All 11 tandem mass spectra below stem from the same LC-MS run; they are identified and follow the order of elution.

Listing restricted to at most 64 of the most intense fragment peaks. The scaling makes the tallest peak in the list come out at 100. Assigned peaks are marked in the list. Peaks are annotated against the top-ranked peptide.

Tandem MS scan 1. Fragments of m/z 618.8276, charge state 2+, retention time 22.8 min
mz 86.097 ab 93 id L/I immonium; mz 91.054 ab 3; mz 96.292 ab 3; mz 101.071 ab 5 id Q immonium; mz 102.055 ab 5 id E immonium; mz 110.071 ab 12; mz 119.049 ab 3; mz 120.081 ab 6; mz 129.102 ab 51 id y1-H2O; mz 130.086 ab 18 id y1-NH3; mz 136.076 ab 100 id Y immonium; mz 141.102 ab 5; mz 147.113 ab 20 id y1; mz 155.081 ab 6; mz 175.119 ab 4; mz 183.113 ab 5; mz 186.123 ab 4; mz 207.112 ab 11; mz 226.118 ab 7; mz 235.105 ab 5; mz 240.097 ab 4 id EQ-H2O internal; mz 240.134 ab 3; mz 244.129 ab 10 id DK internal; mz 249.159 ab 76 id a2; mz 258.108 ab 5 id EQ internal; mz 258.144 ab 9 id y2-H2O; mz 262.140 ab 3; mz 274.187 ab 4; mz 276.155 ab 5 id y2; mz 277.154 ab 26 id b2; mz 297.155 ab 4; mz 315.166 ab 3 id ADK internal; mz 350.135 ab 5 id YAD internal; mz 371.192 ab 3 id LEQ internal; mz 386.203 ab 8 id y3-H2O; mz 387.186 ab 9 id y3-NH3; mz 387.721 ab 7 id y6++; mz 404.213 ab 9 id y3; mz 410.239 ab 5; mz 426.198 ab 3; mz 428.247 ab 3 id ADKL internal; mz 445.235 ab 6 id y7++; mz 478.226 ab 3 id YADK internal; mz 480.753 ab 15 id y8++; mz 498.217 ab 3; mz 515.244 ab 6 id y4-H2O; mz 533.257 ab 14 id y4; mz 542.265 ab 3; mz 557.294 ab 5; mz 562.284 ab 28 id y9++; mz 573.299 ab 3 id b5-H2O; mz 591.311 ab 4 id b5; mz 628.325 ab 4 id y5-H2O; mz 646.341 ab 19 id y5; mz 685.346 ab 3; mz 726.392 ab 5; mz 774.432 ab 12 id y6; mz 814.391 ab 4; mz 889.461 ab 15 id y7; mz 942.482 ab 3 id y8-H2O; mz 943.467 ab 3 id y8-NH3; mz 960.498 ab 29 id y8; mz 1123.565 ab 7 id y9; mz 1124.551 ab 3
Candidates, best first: {"IYADKLEQEK": "confident"}
Mods: none
Calculated mass: 1235.6398 Da
Precursor error: +0.7 ppm
Bonds covered: 9 of 9
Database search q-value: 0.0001
Protein: 2-oxoglutarate dehydrogenase E1 component (sucA, P0AFG5)

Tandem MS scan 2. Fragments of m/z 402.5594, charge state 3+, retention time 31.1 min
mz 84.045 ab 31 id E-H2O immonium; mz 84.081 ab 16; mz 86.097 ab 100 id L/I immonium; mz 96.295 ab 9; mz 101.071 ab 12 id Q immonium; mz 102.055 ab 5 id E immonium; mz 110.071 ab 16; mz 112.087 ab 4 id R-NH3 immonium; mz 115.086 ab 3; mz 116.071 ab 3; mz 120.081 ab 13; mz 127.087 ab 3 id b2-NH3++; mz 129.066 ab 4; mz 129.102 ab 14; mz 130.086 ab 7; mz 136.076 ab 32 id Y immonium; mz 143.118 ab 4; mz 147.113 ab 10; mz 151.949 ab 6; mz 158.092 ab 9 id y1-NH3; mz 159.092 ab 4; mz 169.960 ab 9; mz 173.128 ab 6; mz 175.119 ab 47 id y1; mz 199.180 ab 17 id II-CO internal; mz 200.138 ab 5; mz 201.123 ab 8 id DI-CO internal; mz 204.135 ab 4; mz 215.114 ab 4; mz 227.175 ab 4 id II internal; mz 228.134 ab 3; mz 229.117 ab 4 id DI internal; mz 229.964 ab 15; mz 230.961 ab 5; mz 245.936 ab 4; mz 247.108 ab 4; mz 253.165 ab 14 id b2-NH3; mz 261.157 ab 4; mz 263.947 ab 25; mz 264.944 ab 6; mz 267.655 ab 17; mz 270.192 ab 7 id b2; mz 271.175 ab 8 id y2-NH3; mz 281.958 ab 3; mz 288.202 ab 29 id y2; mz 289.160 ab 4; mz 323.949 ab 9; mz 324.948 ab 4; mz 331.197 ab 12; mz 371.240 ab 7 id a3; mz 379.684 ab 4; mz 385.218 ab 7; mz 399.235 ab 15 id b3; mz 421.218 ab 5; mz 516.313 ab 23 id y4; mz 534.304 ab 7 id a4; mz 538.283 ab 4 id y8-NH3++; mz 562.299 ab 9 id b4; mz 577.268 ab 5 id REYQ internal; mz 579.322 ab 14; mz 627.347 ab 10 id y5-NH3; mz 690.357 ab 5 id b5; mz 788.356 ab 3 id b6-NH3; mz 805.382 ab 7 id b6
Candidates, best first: {"LREYQDIIR": "confident"}
Mods: none
Calculated mass: 1204.6564 Da
Precursor error: -0.0 ppm
Bonds covered: 7 of 8
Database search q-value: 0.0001
Protein: Cell division protein ZipA (zipA, Q8X492)

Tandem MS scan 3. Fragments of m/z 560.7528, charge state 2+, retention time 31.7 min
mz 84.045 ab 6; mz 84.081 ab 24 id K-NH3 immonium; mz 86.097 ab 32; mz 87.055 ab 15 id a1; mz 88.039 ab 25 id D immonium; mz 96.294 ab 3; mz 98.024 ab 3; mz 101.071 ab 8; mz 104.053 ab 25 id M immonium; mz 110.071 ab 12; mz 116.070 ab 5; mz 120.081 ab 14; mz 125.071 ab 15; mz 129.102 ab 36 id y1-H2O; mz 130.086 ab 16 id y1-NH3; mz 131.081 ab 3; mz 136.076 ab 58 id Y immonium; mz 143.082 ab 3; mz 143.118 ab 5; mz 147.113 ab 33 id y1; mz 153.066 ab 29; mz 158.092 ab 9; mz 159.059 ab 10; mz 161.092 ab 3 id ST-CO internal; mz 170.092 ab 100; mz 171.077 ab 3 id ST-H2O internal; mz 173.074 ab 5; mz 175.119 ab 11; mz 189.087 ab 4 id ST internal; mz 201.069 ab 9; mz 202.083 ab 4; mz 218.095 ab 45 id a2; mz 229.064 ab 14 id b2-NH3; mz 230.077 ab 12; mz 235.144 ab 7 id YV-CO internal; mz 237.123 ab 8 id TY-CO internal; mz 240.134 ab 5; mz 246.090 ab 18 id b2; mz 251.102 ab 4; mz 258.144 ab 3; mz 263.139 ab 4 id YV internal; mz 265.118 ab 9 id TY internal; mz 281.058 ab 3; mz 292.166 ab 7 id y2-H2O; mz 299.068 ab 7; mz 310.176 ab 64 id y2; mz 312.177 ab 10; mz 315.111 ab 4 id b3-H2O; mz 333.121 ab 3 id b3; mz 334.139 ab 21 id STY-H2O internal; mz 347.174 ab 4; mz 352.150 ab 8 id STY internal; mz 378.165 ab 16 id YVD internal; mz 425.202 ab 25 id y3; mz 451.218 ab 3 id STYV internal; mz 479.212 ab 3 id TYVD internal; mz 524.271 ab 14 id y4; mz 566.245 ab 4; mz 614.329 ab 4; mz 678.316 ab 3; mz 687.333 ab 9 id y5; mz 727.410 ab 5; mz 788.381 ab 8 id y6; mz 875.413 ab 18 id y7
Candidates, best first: {"NMSTYVDYK": "confident"}
Mods: none
Calculated mass: 1119.4907 Da
Precursor error: +0.3 ppm
Bonds covered: 7 of 8
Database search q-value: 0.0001

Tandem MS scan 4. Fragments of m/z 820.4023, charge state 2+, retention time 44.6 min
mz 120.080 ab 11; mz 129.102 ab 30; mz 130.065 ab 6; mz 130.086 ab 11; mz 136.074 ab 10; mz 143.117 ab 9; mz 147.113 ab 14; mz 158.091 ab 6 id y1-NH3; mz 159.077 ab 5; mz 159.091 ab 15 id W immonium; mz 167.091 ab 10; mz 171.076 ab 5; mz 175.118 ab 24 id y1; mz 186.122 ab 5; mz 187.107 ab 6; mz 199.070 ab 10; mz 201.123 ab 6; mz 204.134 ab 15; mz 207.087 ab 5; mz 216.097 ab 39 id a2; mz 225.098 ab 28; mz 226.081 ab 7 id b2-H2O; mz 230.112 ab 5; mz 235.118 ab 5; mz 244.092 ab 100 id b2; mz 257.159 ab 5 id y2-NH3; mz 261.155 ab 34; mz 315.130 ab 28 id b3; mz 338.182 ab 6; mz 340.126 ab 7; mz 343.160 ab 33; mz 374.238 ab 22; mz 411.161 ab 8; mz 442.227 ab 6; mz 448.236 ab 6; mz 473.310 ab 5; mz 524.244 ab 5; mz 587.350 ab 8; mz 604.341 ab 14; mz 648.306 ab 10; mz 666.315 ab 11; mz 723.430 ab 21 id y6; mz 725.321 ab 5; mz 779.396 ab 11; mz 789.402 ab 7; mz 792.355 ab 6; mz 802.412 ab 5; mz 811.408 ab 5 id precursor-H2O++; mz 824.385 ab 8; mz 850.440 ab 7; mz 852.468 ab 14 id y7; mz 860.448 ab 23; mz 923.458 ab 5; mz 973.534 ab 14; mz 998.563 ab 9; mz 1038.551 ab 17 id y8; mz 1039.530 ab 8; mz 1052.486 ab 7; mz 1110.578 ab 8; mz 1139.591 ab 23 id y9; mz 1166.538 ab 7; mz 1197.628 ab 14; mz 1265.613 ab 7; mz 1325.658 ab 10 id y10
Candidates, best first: {"NEAWTWEHQALVR": "confident"}
Mods: none
Calculated mass: 1638.7903 Da
Precursor error: -0.1 ppm
Bonds covered: 7 of 12
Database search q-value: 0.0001
Protein: Bifunctional glutamine synthetase adenylyltransferase/adenylyl-removing enzyme (glnE, Q8XBM3)

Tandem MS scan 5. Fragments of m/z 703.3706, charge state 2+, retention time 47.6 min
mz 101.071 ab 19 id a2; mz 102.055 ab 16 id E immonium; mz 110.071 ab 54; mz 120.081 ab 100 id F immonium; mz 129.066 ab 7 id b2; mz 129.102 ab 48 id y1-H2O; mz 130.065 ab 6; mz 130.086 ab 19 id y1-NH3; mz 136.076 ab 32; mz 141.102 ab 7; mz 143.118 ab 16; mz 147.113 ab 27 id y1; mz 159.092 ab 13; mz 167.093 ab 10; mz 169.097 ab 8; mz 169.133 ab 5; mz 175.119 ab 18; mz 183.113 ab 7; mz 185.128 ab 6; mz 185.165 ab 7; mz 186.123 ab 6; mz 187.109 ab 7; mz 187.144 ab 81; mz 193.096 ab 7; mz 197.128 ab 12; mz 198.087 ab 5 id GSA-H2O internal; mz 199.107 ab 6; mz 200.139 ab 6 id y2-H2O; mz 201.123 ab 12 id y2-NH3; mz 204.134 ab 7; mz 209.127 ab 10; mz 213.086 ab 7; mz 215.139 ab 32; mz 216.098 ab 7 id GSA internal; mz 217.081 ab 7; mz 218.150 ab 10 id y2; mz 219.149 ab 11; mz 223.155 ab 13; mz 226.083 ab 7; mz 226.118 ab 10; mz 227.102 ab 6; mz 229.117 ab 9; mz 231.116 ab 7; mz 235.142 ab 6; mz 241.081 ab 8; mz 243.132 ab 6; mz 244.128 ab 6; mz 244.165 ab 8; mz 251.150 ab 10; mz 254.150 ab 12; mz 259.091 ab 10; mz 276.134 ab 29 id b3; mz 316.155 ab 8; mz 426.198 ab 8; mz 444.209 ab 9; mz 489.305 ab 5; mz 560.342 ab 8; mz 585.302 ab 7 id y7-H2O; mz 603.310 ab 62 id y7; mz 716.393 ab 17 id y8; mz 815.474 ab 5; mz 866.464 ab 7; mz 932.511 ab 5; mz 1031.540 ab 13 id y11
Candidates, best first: {"GAFVSEVLPGSGSAK": "confident"}
Mods: none
Calculated mass: 1404.7249 Da
Precursor error: +1.2 ppm
Bonds covered: 7 of 14
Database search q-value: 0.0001
Protein: Periplasmic pH-dependent serine endoprotease DegQ (degQ, P39099)

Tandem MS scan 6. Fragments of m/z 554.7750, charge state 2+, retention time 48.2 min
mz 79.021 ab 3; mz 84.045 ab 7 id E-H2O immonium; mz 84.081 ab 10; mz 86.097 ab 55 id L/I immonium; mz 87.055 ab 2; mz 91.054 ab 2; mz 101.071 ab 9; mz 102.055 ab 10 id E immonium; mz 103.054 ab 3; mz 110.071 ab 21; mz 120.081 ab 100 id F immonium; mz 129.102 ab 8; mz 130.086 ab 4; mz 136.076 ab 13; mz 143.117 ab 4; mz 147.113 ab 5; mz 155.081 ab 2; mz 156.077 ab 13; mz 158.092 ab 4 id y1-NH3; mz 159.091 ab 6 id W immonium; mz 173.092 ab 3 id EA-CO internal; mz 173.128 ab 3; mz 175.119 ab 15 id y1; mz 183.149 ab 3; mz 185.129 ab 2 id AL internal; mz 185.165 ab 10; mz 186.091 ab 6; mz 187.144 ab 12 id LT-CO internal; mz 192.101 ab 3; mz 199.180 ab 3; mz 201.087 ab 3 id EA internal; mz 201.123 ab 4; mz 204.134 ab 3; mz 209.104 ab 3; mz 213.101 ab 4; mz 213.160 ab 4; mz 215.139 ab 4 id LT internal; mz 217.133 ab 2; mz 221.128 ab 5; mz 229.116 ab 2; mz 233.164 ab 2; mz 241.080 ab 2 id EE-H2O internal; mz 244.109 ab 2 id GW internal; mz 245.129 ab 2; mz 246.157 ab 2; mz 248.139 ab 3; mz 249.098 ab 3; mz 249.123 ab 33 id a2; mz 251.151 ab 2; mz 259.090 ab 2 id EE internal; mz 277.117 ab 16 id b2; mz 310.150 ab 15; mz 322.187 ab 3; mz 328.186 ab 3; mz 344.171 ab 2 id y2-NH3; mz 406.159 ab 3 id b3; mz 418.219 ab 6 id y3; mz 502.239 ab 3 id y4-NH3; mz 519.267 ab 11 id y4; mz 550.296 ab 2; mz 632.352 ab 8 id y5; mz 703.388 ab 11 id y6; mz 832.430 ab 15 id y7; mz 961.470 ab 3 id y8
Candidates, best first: {"FEEALTGWR": "confident"}
Mods: none
Calculated mass: 1107.5349 Da
Precursor error: +0.5 ppm
Bonds covered: 7 of 8
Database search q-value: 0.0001
Protein: Transcriptional regulatory protein DcuR (dcuR, P0AD02)

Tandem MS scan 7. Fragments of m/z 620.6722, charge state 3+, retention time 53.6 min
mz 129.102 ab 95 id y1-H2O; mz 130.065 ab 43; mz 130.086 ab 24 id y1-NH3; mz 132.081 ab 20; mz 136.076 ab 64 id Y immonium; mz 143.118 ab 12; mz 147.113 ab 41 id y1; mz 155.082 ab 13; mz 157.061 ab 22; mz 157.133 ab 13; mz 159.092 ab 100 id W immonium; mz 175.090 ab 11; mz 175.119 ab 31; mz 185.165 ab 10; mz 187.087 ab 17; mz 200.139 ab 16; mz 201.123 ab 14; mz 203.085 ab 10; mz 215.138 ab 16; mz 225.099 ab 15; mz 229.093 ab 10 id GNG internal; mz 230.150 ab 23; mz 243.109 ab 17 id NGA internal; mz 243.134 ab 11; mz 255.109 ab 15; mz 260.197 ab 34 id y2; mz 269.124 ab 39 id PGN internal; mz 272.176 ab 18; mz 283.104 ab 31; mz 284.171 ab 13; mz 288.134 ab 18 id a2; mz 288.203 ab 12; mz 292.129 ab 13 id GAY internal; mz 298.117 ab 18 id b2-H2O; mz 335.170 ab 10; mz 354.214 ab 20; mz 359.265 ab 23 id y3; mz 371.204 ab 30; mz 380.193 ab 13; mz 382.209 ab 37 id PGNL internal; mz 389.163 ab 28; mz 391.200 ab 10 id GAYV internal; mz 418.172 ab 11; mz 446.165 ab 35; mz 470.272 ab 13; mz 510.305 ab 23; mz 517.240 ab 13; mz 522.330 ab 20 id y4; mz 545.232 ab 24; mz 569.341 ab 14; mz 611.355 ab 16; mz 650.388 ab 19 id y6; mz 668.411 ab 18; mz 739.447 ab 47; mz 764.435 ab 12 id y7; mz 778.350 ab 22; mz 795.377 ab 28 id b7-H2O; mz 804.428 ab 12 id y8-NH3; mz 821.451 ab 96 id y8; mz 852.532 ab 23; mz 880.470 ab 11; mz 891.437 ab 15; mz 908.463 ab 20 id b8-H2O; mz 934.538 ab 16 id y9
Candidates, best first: {"EWTKPGNLIGNGAYVLK": "confident"}
Mods: none
Calculated mass: 1858.9941 Da
Precursor error: +0.3 ppm
Bonds covered: 8 of 16
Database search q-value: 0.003
Protein: Periplasmic murein peptide-binding protein MppA (mppA, P77348)

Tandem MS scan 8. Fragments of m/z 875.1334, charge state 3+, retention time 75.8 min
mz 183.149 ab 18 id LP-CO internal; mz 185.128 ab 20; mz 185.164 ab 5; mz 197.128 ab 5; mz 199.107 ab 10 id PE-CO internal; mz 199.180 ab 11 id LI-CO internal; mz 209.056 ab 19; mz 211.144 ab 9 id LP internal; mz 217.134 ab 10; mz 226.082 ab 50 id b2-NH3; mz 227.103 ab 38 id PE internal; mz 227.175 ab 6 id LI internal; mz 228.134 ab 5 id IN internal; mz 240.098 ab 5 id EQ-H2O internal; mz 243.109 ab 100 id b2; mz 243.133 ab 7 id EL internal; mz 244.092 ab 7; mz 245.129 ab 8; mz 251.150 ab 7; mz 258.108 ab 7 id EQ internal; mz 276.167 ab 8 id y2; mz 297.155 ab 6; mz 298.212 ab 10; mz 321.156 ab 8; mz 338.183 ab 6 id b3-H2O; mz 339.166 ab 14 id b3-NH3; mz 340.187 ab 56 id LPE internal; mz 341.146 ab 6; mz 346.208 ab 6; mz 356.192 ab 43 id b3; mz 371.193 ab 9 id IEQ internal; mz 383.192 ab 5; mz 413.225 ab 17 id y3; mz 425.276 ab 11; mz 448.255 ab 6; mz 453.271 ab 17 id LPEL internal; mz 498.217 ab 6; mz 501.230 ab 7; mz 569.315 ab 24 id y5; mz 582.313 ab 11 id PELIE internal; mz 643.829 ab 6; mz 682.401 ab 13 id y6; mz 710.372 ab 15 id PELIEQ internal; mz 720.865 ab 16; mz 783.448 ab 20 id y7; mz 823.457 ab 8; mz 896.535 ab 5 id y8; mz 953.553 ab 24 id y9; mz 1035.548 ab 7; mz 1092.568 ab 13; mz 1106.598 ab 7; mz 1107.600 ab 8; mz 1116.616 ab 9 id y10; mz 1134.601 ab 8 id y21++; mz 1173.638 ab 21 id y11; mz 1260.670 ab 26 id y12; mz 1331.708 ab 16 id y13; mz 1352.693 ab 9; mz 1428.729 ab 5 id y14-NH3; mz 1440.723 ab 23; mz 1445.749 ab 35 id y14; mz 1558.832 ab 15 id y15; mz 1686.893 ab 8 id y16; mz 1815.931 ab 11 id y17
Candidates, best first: {"NQLPELIEQINASGYGLTLGVHTR": "confident"}
Mods: none
Calculated mass: 2622.3766 Da
Precursor error: +0.7 ppm
Bonds covered: 17 of 23
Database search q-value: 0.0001
Protein: Bifunctional protein PutA (putA, P09546)

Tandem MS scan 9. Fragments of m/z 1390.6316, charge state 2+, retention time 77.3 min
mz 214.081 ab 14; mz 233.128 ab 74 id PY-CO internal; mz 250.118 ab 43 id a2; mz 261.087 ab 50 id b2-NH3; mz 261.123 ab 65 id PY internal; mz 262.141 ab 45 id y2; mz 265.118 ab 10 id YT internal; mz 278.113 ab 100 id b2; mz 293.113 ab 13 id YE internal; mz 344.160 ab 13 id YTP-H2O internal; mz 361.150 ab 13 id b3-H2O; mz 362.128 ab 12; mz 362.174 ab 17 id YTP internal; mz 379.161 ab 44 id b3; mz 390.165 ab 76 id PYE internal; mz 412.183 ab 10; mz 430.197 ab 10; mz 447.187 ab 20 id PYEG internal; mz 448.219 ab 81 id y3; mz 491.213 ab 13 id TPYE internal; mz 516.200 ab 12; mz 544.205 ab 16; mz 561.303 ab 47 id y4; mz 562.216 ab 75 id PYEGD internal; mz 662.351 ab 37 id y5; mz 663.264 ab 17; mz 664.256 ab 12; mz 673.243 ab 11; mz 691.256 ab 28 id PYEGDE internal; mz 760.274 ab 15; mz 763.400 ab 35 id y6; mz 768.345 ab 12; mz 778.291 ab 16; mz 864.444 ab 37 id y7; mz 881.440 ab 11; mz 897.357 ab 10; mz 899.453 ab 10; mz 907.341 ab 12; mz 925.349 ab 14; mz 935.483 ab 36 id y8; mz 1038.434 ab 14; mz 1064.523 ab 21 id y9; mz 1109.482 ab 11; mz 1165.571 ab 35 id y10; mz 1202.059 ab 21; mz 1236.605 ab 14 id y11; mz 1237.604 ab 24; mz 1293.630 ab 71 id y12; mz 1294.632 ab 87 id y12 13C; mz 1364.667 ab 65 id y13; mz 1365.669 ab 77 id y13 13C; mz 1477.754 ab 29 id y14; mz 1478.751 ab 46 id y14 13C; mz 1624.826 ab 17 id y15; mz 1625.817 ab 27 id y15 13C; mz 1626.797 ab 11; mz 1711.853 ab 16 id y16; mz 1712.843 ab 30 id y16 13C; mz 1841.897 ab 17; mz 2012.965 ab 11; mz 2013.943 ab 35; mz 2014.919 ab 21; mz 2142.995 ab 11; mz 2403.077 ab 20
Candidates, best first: {"NYTPYEGDESFLAGATEATTTLWDK": "confident"}
Mods: none
Calculated mass: 2779.2501 Da
Precursor error: -0.5 ppm
Bonds covered: 17 of 24
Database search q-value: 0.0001
Protein: Formate acetyltransferase 1 (pflB, P09373)

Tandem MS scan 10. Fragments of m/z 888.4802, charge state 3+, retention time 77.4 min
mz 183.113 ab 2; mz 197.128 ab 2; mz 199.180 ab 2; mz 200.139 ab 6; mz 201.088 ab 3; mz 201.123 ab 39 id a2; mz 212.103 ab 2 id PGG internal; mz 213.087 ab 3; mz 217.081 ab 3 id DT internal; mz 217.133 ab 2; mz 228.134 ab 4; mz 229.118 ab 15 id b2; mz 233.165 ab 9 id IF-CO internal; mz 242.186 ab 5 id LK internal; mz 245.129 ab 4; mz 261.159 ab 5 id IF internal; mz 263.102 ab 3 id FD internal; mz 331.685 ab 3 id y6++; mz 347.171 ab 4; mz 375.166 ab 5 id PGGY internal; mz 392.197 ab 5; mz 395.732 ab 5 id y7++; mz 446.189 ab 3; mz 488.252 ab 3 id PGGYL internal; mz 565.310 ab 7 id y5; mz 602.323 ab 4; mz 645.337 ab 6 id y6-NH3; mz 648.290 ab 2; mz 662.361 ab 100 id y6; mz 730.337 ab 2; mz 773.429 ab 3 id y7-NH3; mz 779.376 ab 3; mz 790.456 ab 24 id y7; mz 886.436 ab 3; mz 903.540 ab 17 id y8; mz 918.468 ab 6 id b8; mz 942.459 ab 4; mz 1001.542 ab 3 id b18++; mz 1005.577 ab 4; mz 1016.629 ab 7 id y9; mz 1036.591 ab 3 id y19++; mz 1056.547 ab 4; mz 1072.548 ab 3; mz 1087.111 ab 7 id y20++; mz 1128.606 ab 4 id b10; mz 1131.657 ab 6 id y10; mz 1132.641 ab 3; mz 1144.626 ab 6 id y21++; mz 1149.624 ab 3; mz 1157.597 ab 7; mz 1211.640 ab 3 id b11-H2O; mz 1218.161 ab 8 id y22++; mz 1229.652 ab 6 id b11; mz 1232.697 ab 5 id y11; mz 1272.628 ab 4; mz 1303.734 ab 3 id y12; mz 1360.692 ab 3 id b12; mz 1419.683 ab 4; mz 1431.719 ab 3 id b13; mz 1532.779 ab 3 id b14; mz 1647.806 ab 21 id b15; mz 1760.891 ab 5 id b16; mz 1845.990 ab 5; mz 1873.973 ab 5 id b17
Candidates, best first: {"DIFDTGIRPITMATDLLKPGGYLR": "confident"}
Mods: none
Calculated mass: 2662.4153 Da
Precursor error: +1.3 ppm
Bonds covered: 15 of 23
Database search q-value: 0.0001
Protein: Putative oxidoreductase YgfK (ygfK, Q8XD75)

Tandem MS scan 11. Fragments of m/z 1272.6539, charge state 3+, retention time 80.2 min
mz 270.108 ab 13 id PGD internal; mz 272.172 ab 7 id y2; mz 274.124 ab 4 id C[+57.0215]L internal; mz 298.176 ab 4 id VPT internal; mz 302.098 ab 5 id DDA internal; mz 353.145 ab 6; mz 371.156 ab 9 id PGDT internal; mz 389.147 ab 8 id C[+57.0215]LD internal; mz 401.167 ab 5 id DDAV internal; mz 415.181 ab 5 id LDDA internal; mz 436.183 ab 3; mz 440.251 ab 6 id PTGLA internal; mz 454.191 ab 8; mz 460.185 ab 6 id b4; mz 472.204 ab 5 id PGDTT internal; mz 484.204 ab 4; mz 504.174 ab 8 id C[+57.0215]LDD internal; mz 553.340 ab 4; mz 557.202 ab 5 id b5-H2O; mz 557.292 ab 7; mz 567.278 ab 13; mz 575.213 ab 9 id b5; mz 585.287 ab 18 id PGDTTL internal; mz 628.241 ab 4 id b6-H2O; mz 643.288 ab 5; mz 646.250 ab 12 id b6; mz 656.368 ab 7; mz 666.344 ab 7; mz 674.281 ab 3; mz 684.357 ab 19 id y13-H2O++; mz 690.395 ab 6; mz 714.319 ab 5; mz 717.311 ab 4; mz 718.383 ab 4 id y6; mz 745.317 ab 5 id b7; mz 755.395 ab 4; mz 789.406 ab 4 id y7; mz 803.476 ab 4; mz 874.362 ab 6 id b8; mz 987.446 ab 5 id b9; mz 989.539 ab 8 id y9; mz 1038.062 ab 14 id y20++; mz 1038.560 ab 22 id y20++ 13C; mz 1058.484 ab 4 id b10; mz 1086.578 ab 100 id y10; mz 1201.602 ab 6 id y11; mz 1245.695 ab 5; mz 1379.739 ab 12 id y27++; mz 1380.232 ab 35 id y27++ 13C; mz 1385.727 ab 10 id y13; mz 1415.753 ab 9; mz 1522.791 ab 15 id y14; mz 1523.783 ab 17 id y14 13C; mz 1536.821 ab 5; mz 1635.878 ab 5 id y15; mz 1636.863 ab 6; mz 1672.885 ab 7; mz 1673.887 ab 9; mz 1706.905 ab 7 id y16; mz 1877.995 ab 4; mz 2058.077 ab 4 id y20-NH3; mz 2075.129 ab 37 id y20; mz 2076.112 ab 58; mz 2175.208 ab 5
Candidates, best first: {"AC[+57.0215]LDDAVELAPGDTTLVPTGLAIHIADPSLAAMMLPR": "confident"}
Mods: carbamidomethylation on C2
Calculated mass: 3814.9308 Da
Precursor error: +2.4 ppm
Bonds covered: 18 of 36
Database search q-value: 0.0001
Protein: Deoxyuridine 5'-triphosphate nucleotidohydrolase (dut, P64007)

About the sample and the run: The sample material stems from Escherichia coli. Protein cleavage by trypsin. Fragmentation: HCD; instrument: Q Exactive.